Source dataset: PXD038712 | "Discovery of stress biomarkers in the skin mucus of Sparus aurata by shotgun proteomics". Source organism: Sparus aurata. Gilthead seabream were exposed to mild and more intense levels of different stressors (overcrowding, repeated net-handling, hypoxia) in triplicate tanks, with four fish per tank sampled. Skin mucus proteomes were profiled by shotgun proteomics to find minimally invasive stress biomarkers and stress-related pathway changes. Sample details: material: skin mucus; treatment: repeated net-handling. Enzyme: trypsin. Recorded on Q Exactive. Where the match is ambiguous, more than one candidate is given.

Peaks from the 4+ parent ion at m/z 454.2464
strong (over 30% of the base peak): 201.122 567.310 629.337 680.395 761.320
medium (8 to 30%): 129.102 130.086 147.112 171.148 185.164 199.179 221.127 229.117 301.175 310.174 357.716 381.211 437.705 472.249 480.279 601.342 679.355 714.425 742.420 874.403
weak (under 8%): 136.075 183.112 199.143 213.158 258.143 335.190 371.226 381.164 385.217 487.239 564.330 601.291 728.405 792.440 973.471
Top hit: LDRPFLVVIC(cam)EHSTK
Confidence: secure
Mods: carbamidomethylation on C10
Chemical formula: C81H132N22O23S
Error: +0.5 ppm
Intensity explained: 61%
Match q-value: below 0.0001
Precursor neutral mass: 1812.956 Da
Order not shown by the fragments: L1-D2, P4-F5, S13-T14
Fragment annotation:
- a2, 201.12
- y6, 761.32
- b5, 629.34
- b2, 229.12
- b6, 742.42
- internal-LV-28, 185.16
- y7, 874.40
- a5, 601.34
- internal-VV-28, 171.15
- y1, 147.11
- y7^2, 437.71
- a6, 714.43
- y1-18, 129.10
- y4, 472.25
- y1-17, 130.09
- y8^2, 487.24
- internal-VV, 199.14
- y5, 601.29
- b3, 385.22
- y6^2, 381.16
- y8, 973.47
- internal-LV, 213.16
- y3, 335.19